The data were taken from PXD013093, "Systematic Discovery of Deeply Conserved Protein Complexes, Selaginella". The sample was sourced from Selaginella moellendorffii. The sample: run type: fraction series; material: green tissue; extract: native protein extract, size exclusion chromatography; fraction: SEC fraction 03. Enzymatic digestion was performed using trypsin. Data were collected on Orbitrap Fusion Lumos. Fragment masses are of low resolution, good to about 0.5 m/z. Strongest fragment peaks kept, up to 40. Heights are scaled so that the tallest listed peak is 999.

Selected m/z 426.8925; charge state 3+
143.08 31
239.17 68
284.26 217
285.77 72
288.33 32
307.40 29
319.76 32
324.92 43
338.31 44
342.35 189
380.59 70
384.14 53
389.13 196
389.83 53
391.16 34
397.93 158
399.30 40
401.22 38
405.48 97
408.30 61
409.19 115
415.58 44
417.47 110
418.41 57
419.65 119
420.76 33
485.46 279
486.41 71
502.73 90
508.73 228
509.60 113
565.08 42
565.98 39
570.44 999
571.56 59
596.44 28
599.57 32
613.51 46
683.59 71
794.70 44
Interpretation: FKINYQFYR
Assignment confidence: 0.99
PTMs: none
Error: -0.0 ppm
Matched intensity: 23%
Bond coverage: 4 of 8
Stretches of unproven order: F1-K2, I3-Y5, Y8-R9
Assignments: 307.40 (y4++), 338.31 (y2), 389.13 (y5++ or b6-H2O++), 397.93 (b6++), 485.46 (y3), 486.41 (y3 13C), 502.73 (y7++), 613.51 (y4), 794.70 (b6)